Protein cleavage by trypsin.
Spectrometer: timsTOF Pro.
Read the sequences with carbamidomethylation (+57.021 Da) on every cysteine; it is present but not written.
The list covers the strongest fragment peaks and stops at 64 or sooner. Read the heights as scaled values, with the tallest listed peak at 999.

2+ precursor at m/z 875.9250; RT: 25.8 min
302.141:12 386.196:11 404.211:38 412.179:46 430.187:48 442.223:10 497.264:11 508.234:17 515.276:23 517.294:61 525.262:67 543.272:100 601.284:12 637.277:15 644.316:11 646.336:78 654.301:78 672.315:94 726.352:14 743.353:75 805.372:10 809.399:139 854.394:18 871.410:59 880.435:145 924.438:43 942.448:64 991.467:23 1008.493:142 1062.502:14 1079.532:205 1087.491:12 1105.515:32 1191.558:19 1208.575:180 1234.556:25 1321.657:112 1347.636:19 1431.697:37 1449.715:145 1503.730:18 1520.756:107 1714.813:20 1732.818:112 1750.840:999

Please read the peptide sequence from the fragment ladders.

Precursor record: m/z 875.9250 | charge 2+ | neutral mass 1749.835 Da.

y series | from C-terminus | start H2O + H+ (19.018):
y ion 404.211: +385.193 = an unresolved gap
y ion 517.294: +113.083 = L/I
y ion 646.336: +129.042 = E
y ion 809.399: +163.063 = Y
y ion 880.435: +71.036 = A
y ion 1008.493: +128.058 = Q
y ion 1079.532: +71.039 = A
y ion 1208.575: +129.043 = E
y ion 1321.657: +113.082 = L/I
y ion 1449.715: +128.058 = Q
y ion 1520.756: +71.041 = A
Taking the last y ion from MH+ leaves 230.09 = a mass that would fit E + T

Reading the b ions from the N-terminus, with a proton (1.007) as the start:
b ion 430.187: +429.180 = an unresolved gap
b ion 543.272: +113.085 = L/I
b ion 672.315: +129.043 = E
b ion 743.353: +71.038 = A
b ion 871.410: +128.057 = Q
b ion 942.448: +71.038 = A
b ion 1105.515: +163.067 = Y
b ion 1234.556: +129.041 = E
b ion 1347.636: +113.080 = L/I
Mass difference, last b ion to MH+ minus H2O: 385.20 = an unresolved gap

These singly charged ions give only part of the sequence: [230.09]AQLEAQAYEL[385.193]. L = Leu or Ile.

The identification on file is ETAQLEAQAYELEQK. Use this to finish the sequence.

- ET: calculated 230.090, observed 230.09
- EQK: calculated 385.196, observed 385.193
The whole peptide comes to 1749.842 Da, against 1749.835 measured.

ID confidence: high, 99%
Annotation: 404.211 = y3, 412.179 = b4-H2O, 430.187 = b4, 515.276 = a5, 517.294 = y4, 525.262 = b5-H2O, 543.272 = b5, 646.336 = y5, 654.301 = b6-H2O, 672.315 = b6, 743.353 = b7, 809.399 = y6, 871.410 = b8, 880.435 = y7, 924.438 = b9-H2O, 942.448 = b9, 991.467 = y8-NH3, 1008.493 = y8, 1062.502 = y9-NH3, 1079.532 = y9, 1087.491 = b10-H2O, 1105.515 = b10, 1208.575 = y10, 1234.556 = b11, 1321.657 = y11, 1347.636 = b12, 1431.697 = y12-H2O, 1449.715 = y12, 1503.730 = y13-NH3, 1520.756 = y13, 1750.840 = p